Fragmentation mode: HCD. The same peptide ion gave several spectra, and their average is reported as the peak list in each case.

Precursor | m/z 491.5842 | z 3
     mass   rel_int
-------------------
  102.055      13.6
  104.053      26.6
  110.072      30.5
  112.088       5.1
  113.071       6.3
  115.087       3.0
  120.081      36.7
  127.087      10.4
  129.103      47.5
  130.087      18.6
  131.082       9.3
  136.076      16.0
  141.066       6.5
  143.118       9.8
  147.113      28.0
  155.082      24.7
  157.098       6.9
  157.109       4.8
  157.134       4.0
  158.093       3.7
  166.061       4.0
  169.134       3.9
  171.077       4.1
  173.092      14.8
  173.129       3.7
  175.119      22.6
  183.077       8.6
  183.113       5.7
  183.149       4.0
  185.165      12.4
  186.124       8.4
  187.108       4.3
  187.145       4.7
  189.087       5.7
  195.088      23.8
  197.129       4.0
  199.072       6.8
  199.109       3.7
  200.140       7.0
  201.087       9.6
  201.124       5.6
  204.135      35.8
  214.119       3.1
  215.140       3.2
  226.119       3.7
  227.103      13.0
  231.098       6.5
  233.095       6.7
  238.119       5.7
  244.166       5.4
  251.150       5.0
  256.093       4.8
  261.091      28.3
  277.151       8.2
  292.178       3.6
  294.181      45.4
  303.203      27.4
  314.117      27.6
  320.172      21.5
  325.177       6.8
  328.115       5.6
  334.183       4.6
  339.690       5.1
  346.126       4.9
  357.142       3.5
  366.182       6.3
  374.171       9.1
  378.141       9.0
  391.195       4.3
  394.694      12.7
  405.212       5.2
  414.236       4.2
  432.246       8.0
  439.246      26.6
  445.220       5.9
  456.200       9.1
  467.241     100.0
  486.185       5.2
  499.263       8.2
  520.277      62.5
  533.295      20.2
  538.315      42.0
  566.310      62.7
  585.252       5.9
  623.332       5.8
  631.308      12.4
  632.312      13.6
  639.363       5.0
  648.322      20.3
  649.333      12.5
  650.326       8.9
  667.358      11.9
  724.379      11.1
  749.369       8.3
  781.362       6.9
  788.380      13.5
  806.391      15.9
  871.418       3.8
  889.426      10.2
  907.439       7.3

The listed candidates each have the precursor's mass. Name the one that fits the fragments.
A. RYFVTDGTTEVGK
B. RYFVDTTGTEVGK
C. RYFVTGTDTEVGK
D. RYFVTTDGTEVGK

C, i.e. RYFVTGTDTEVGK.

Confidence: 0.99
Annotation:
467.241  b3
566.310  b4
129.103  y1-18
538.315  a4
120.081  F immonium
204.135  y2
147.113  y1
303.203  y3
439.246  a3
320.172  b2
648.322  y6
533.295  y5
130.087  y1-17
136.076  Y immonium
806.391  y8
102.055  E immonium
788.380  y8-18
394.694  y8-18(2+)
649.333  y6 M+1
667.358  b5
724.379  b6
889.426  y9-18
650.326  b5-17
186.124  y2-18
749.369  y7
432.246  y4
907.439  y9
157.098  internal-VG
325.177  b5-18(2+)
231.098  internal-TE
366.182  y7-18(2+)
445.220  y9-18(2+)
183.113  internal-VT-18
201.124  internal-VT
328.115  internal-DTE-18
405.212  internal-FVTG
112.088  R-17 immonium
639.363  a5
346.126  internal-DTE
334.183  b5(2+)
187.108  y2-17
414.236  y4-18
173.129  internal-VT-28
292.178  a2